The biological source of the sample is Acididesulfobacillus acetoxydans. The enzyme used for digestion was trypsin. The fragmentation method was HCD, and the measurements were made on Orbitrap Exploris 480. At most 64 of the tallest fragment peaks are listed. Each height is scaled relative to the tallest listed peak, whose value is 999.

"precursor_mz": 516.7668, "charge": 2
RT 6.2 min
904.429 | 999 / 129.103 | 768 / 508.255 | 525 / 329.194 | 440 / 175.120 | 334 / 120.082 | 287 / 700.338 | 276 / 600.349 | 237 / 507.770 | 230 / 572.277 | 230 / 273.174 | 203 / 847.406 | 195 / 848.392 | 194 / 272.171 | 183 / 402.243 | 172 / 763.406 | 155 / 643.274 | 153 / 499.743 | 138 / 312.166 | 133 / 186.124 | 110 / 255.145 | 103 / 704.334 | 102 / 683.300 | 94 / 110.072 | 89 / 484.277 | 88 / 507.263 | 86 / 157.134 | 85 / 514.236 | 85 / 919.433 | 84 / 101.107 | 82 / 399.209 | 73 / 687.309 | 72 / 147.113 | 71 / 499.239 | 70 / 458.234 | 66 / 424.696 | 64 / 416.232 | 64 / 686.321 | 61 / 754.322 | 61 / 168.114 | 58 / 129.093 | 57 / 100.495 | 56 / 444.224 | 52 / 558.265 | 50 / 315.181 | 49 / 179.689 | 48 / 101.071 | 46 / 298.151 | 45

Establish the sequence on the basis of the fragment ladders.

The precursor appears at m/z 516.7668 with charge 2+; its neutral mass is 1031.519 Da.

For the y series, read from the C-terminus and start from water plus a proton (19.018):
y1 175.120: +156.102 = R
y3 329.194: +154.074 = a gap consistent with G + P
y4 458.234: +129.040 = E
y5 572.277: +114.043 = N
y6 700.338: +128.061 = Q
y7 847.406: +147.068 = F
y8 904.429: +57.023 = G
Interval from the last y ion to the full peptide (MH+): 128.10 = K

The b ions, taken from the N-terminus, build up from a proton (1.007):
b2 186.124: +185.117 = a gap consistent with G + K
b(n) 704.334: +518.210 = residues not identified by this step
Step from the final b ion to the whole peptide (MH+ - H2O): 310.18 = residues not identified by this step

Together the steps give KGFQNE[154.074]R, with each open stretch written as its mass.

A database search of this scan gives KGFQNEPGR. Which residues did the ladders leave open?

PG accounts for the 154.074 gap (calc. 154.074).
Peptide mass: 1031.515 Da (calculated).

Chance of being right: 99%
Annotated peaks: {"101.071": "Q immonium", "101.107": "a1", "120.082": "F immonium", "168.114": "b2-H2O", "175.120": "y1", "186.124": "b2", "312.166": "y3-NH3", "315.181": "b3-H2O", "329.194": "y3", "444.224": "b4-NH3", "458.234": "y4", "508.255": "parent-NH3++", "558.265": "b5-NH3", "572.277": "y5", "686.321": "b6-H2O", "687.309": "b6-NH3", "700.338": "y6", "704.334": "b6", "847.406": "y7", "904.429": "y8"}